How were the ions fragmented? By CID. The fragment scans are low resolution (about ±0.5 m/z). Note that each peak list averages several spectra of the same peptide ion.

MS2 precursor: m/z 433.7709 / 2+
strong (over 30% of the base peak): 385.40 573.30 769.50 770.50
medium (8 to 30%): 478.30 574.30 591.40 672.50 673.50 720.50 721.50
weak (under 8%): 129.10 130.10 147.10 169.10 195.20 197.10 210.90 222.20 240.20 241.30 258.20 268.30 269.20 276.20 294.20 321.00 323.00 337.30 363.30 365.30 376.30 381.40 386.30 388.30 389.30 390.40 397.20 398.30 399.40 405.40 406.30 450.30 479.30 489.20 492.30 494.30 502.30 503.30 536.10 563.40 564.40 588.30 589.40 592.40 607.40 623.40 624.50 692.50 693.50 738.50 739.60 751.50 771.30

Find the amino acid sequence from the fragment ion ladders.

From precursor m/z 433.7709 and charge 2+, the neutral mass comes to 865.527 Da.

For the y series, read from the C-terminus and start from water plus a proton (19.018):
y1 147.10: +128.08 = K/Q
y3 389.30: +242.20 = possibly E + L/I, or K/Q + N
y4 502.30: +113.00 = L/I
y5 573.30: +71.00 = A
y6 672.50: +99.20 = V
y7 769.50: +97.00 = P
Gap between the last y ion and the whole peptide (MH+): 97.03 = P

Start at 1.007 (a proton) and follow the b series from the N-terminus:
b2 195.20: +194.19 = possibly G + H, or P + P
b3 294.20: +99.00 = V
b4 365.30: +71.10 = A
b5 478.30: +113.00 = L/I
b6 591.40: +113.10 = L/I
b7 720.50: +129.10 = E
MH+ less water exceeds the last b ion by 128.02, corresponding to K/Q

The matching peptide is PPVALLEK; 865.527 Da is its calculated mass. The mass differences alone cannot distinguish L from I or K from Q.

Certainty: very high, 99%
Peak annotations: 147.10 y1, 389.30 y3, 502.30 y4, 573.30 y5, 672.50 y6, 769.50 y7, 385.40 y7(2+), 195.20 b2, 294.20 b3, 365.30 b4, 478.30 b5, 591.40 b6, 720.50 b7, 129.10 y1-H2O, 258.20 y2-H2O, 450.30 a5, 563.40 a6, 692.50 a7, 390.40 y3 M+1, 479.30 b5 M+1, 503.30 y4 M+1, 574.30 y5 M+1, 592.40 b6 M+1, 673.50 y6 M+1, 721.50 b7 M+1, 770.50 y7 M+1